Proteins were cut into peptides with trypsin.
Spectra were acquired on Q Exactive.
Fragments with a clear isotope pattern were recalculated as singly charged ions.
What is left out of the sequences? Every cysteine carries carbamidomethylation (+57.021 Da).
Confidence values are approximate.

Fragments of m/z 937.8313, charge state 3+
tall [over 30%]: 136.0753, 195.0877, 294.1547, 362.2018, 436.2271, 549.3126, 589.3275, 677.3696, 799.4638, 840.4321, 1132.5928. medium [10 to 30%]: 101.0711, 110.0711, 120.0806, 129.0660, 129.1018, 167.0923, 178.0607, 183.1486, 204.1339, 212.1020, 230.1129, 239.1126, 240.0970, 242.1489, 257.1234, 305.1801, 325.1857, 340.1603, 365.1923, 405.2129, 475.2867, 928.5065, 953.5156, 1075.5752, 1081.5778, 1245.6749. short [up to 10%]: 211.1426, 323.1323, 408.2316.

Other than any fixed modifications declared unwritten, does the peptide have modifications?
Nope.

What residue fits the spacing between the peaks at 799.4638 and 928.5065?
A gap of 129.0427 fits glutamate (E), residue mass 129.0426.

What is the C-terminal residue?
Lysine [K].

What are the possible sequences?
GHVAALQYLQQQTQLGFEPINLGTGK
Chance of being right: 0.99

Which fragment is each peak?
- y8, 799.4638
- y11, 1132.5928
- b2, 195.0877
- b8, 840.4321
- y4, 362.2018
- b7, 677.3696
- b6, 549.3126
- b3, 294.1547
- y6, 589.3275
- b5, 436.2271
- immonium Y, 136.0753
- immonium Q, 101.0711
- b9, 953.5156
- internal-LQ, 242.1489
- immonium F, 120.0806
- internal-QQ, 257.1234
- internal-QT, 230.1129
- y12, 1245.6749
- internal-PIN, 325.1857
- y5, 475.2867
- b4, 365.1923
- y9, 928.5065
- y2, 204.1339
- b10, 1081.5778
- internal-QT-H2O, 212.1020
- internal-LQY, 405.2129
- y1-H2O, 129.1018
- y10, 1075.5752
- immonium H, 110.0711
- internal-PI-CO, 183.1486
- y3, 305.1801
- a2, 167.0923
- internal-PI, 211.1426
- a5, 408.2316

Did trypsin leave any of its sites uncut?
No.

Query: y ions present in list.
y2, y3, y4, y5, y6, y8, y9, y10, y11 and y12.